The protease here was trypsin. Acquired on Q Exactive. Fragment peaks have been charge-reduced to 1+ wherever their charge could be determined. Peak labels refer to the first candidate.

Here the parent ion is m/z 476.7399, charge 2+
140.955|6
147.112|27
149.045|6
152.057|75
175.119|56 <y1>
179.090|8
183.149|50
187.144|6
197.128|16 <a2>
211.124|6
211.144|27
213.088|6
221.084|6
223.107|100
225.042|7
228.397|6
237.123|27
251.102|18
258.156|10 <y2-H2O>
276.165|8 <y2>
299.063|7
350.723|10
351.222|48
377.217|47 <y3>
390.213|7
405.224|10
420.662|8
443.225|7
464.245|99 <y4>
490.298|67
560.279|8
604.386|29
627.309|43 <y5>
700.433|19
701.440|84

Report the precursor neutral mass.
The neutral mass is 951.465 Da, from (m/z − 1.00728) × 2.

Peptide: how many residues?
The peptide is 8 residues long.

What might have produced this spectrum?
(pyro)-QLTYSTTR
Probability correct: 0.99
Other possibilities: n/a